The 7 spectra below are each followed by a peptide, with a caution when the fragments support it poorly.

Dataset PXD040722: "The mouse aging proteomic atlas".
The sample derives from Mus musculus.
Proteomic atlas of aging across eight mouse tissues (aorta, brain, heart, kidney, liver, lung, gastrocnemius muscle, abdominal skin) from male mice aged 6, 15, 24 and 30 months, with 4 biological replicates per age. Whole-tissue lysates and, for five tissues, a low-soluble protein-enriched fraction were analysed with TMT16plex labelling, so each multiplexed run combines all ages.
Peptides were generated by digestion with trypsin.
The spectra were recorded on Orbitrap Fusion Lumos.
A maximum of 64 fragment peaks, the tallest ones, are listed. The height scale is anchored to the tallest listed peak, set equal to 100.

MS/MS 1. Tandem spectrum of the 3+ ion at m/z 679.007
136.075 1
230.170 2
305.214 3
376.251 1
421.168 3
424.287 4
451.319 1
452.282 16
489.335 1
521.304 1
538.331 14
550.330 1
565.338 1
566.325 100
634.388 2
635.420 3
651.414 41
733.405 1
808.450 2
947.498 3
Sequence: [+304.2071]-ALW[+3.9949]EVEVVQHDPC[+45.9877]R (40%)
Assigned peaks:
136.075 1 none
230.170 2 none
305.214 3 intact tag
376.251 1 b1
421.168 3 y3
424.287 4 none
451.319 1 none
452.282 16 none
489.335 1 b2
521.304 1 none
538.331 14 none
550.330 1 none
565.338 1 none
566.325 100 none
634.388 2 none
635.420 3 none
651.414 41 a3
733.405 1 none
808.450 2 b4
947.498 3 none

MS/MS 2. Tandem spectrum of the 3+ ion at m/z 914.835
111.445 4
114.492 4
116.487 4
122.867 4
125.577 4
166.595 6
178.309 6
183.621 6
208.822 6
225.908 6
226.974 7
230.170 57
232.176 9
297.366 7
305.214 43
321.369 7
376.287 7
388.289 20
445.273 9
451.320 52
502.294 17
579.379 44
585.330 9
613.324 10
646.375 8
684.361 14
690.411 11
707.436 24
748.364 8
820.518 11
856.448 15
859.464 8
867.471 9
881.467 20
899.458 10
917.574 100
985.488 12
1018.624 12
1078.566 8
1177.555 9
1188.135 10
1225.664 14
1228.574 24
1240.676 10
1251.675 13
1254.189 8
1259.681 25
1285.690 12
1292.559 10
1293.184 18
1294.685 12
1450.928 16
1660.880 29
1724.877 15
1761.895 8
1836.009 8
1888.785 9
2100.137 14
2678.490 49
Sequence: (+304.21)-D(-18.01)QM(+15.99)AATEQDK(+304.21)TPLQQK(+304.21) (80%)
Assigned peaks:
111.445 4 none
114.492 4 none
116.487 4 none
122.867 4 none
125.577 4 none
166.595 6 none
178.309 6 none
183.621 6 none
208.822 6 none
225.908 6 none
226.974 7 none
230.170 57 none
232.176 9 none
297.366 7 none
305.214 43 intact tag
321.369 7 none
376.287 7 none
388.289 20 none
445.273 9 none
451.320 52 y1
502.294 17 a2
579.379 44 y2
585.330 9 none
613.324 10 b3-64
646.375 8 none
684.361 14 b4-64
690.411 11 y3-17
707.436 24 y3
748.364 8 b4
820.518 11 y4
856.448 15 b6-64
859.464 8 none
867.471 9 none
881.467 20 none
899.458 10 none
917.574 100 y5
985.488 12 b7-64
1018.624 12 y6
1078.566 8 none
1177.555 9 b8
1188.135 10 none
1225.664 14 none
1228.574 24 b9-64
1240.676 10 none
1251.675 13 none
1254.189 8 none
1259.681 25 none
1285.690 12 none
1292.559 10 none
1293.184 18 none
1294.685 12 none
1450.928 16 y7
1660.880 29 b10-64
1724.877 15 b10
1761.895 8 none
1836.009 8 none
1888.785 9 none
2100.137 14 none
2678.490 49 none

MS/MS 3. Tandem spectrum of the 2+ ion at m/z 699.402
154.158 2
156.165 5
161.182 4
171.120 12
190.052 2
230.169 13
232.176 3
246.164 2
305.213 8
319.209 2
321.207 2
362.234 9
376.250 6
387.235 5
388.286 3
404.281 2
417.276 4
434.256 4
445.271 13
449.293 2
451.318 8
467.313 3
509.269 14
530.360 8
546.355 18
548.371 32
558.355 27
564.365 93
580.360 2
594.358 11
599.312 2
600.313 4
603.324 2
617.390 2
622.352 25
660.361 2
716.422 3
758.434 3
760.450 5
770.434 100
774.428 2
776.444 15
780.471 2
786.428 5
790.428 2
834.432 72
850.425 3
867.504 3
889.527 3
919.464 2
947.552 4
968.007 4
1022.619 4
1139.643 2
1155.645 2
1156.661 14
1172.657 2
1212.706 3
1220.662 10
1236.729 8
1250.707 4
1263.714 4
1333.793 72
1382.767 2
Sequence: (+304.21)-GM(+15.99)LPDP(+15.99)K(+304.21) (60%)
Assigned peaks:
154.158 2 none
156.165 5 none
161.182 4 none
171.120 12 none
190.052 2 none
230.169 13 none
232.176 3 none
246.164 2 none
305.213 8 intact tag
319.209 2 none
321.207 2 none
362.234 9 b1
376.250 6 none
387.235 5 none
388.286 3 none
404.281 2 none
417.276 4 none
434.256 4 none
445.271 13 y5^2
449.293 2 none
451.318 8 y1
467.313 3 none
509.269 14 b2
530.360 8 none
546.355 18 y2-18
548.371 32 none
558.355 27 b3-64
564.365 93 y2
580.360 2 none
594.358 11 a3
599.312 2 none
600.313 4 none
603.324 2 none
617.390 2 none
622.352 25 b3
660.361 2 none
716.422 3 none
758.434 3 y4-18
760.450 5 none
770.434 100 b5-64
774.428 2 none
776.444 15 y4
780.471 2 none
786.428 5 none
790.428 2 none
834.432 72 b5
850.425 3 none
867.504 3 none
889.527 3 y5
919.464 2 none
947.552 4 none
968.007 4 none
1022.619 4 none
1139.643 2 none
1155.645 2 none
1156.661 14 none
1172.657 2 none
1212.706 3 none
1220.662 10 none
1236.729 8 none
1250.707 4 none
1263.714 4 none
1333.793 72 none
1382.767 2 none

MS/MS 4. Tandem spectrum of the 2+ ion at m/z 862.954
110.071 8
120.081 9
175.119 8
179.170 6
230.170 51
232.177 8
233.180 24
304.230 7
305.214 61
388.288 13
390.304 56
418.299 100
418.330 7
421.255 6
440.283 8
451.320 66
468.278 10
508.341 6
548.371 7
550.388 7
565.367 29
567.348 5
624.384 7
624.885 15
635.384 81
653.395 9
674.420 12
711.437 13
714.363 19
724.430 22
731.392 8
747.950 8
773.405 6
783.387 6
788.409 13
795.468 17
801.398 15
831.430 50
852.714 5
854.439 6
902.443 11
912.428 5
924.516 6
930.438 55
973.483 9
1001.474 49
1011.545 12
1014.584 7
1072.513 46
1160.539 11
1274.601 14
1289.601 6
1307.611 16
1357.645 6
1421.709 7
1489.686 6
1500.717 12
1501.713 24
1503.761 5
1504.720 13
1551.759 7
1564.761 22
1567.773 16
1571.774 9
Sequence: [+304.2071]-IFC[+45.9877]SEAAW[+15.9949]K[+304.2071] (40%)
Assigned peaks:
110.071 8 none
120.081 9 imm. F
175.119 8 none
179.170 6 none
230.170 51 none
232.177 8 none
233.180 24 none
304.230 7 none
305.214 61 intact tag
388.288 13 none
390.304 56 a1
418.299 100 b1
418.330 7 none
421.255 6 none
440.283 8 none
451.320 66 y1
468.278 10 none
508.341 6 none
548.371 7 none
550.388 7 none
565.367 29 b2
567.348 5 none
624.384 7 none
624.885 15 none
635.384 81 y2-18
653.395 9 y2
674.420 12 none
711.437 13 none
714.363 19 b3
724.430 22 y3
731.392 8 none
747.950 8 none
773.405 6 a4
783.387 6 b4-18
788.409 13 none
795.468 17 y4
801.398 15 b4
831.430 50 none
852.714 5 none
854.439 6 prec-17^2
902.443 11 a5
912.428 5 b5-18
924.516 6 y5
930.438 55 b5
973.483 9 a6
1001.474 49 b6
1011.545 12 y6
1014.584 7 none
1072.513 46 b7
1160.539 11 y7
1274.601 14 none
1289.601 6 y8-18
1307.611 16 y8
1357.645 6 none
1421.709 7 none
1489.686 6 none
1500.717 12 none
1501.713 24 none
1503.761 5 none
1504.720 13 none
1551.759 7 none
1564.761 22 none
1567.773 16 none
1571.774 9 none

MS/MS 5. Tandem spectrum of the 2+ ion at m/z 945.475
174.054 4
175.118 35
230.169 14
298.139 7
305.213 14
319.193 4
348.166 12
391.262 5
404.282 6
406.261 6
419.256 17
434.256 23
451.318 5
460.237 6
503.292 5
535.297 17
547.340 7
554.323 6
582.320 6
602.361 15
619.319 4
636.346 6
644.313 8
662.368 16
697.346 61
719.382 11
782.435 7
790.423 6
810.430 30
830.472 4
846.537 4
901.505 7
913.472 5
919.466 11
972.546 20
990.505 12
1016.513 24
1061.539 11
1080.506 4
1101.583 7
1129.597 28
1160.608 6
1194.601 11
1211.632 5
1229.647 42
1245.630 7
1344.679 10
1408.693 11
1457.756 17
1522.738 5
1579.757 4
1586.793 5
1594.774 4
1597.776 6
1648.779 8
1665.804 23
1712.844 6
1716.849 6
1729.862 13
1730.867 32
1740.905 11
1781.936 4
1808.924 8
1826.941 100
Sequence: (+304.21)-NYDIPAEM(+15.99)TGLW(+3.99)R (70%); or (+304.21)-NYDIP(+15.99)AEMTGLW(+3.99)R (15%)
Protein match: Chloride intracellular channel protein 5 (Clic5, Q8BXK9)
Assigned peaks (first sequence):
174.054 4 none
175.118 35 y1
230.169 14 none
298.139 7 int(PAE)
305.213 14 intact tag
319.193 4 none
348.166 12 y2-17
391.262 5 a1
404.282 6 none
406.261 6 none
419.256 17 b1
434.256 23 none
451.318 5 none
460.237 6 none
503.292 5 none
535.297 17 y4
547.340 7 none
554.323 6 a2
582.320 6 b2
602.361 15 none
619.319 4 y5-17
636.346 6 y5
644.313 8 none
662.368 16 none
697.346 61 b3
719.382 11 y6-64
782.435 7 a4
790.423 6 none
810.430 30 b4
830.472 4 none
846.537 4 none
901.505 7 none
913.472 5 prec-64^2
919.466 11 y8-64
972.546 20 none
990.505 12 none
1016.513 24 y9-64
1061.539 11 none
1080.506 4 y9
1101.583 7 none
1129.597 28 y10-64
1160.608 6 none
1194.601 11 none
1211.632 5 none
1229.647 42 none
1245.630 7 none
1344.679 10 none
1408.693 11 none
1457.756 17 none
1522.738 5 none
1579.757 4 none
1586.793 5 none
1594.774 4 none
1597.776 6 none
1648.779 8 none
1665.804 23 none
1712.844 6 none
1716.849 6 none
1729.862 13 none
1730.867 32 none
1740.905 11 none
1781.936 4 none
1808.924 8 none
1826.941 100 none

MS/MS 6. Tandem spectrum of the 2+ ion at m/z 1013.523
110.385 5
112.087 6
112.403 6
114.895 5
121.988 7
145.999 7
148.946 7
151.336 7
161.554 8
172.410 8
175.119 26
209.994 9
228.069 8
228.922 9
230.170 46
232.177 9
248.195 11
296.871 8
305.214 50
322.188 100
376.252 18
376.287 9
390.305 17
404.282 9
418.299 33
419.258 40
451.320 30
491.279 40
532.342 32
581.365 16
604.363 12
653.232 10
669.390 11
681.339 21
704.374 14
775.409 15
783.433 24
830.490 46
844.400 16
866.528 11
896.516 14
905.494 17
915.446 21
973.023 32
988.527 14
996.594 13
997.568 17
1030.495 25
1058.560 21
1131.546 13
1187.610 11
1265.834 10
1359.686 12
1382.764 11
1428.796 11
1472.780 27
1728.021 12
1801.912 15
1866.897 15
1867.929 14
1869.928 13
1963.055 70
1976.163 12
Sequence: [+304.2071]-NLC[+45.9877]YANTINW[+31.9898]K[+304.2071] (40%)
Assigned peaks:
110.385 5 none
112.087 6 none
112.403 6 none
114.895 5 none
121.988 7 none
145.999 7 none
148.946 7 none
151.336 7 none
161.554 8 none
172.410 8 none
175.119 26 none
209.994 9 none
228.069 8 none
228.922 9 none
230.170 46 none
232.177 9 none
248.195 11 none
296.871 8 none
305.214 50 intact tag
322.188 100 none
376.252 18 none
376.287 9 none
390.305 17 none
404.282 9 none
418.299 33 none
419.258 40 b1
451.320 30 y1
491.279 40 none
532.342 32 b2
581.365 16 none
604.363 12 none
653.232 10 none
669.390 11 y2
681.339 21 b3
704.374 14 none
775.409 15 none
783.433 24 y3
830.490 46 none
844.400 16 b4
866.528 11 none
896.516 14 y4
905.494 17 none
915.446 21 b5
973.023 32 none
988.527 14 none
996.594 13 none
997.568 17 y5
1030.495 25 none
1058.560 21 none
1131.546 13 none
1187.610 11 none
1265.834 10 none
1359.686 12 none
1382.764 11 none
1428.796 11 none
1472.780 27 none
1728.021 12 none
1801.912 15 none
1866.897 15 none
1867.929 14 none
1869.928 13 none
1963.055 70 none
1976.163 12 none

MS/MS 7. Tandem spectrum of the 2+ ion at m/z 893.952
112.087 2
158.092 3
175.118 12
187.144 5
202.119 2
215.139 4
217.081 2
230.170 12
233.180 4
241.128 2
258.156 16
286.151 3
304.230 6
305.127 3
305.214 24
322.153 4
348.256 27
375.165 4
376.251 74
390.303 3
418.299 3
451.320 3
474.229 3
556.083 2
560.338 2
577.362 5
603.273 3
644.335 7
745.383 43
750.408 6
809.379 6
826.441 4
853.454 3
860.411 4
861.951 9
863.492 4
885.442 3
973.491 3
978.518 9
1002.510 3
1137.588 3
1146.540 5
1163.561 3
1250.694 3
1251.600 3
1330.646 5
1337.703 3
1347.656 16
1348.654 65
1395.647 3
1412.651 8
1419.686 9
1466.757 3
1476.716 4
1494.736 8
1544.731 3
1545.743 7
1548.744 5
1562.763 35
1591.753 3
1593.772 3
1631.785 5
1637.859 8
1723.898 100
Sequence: (+304.21)-APSW(+3.99)IDTGLSEM(+15.99)R (90%)
Formula: C70[13C]7H124N18[15N]2O26S
Protein match: Alpha-crystallin B chain (Cryab, P23927)
Assigned peaks:
112.087 2 imm. R-17
158.092 3 y1-17
175.118 12 y1
187.144 5 none
202.119 2 none
215.139 4 none
217.081 2 none
230.170 12 none
233.180 4 none
241.128 2 none
258.156 16 y2-64
286.151 3 none
304.230 6 none
305.127 3 y2-17
305.214 24 intact tag
322.153 4 y2
348.256 27 a1
375.165 4 int(PSW(+3.99))
376.251 74 b1
390.303 3 none
418.299 3 none
451.320 3 none
474.229 3 y4-64
556.083 2 none
560.338 2 b3
577.362 5 none
603.273 3 int(PSW(+3.99)ID)
644.335 7 y6-64
745.383 43 y7-64
750.408 6 b4
809.379 6 y7
826.441 4 none
853.454 3 none
860.411 4 y8-64
861.951 9 prec-64^2
863.492 4 b5
885.442 3 prec-17^2
973.491 3 y9-64
978.518 9 b6
1002.510 3 none
1137.588 3 none
1146.540 5 none
1163.561 3 y10-64
1250.694 3 none
1251.600 3 none
1330.646 5 none
1337.703 3 none
1347.656 16 y12-64
1348.654 65 none
1395.647 3 none
1412.651 8 none
1419.686 9 none
1466.757 3 none
1476.716 4 none
1494.736 8 none
1544.731 3 none
1545.743 7 none
1548.744 5 none
1562.763 35 none
1591.753 3 none
1593.772 3 none
1631.785 5 none
1637.859 8 none
1723.898 100 none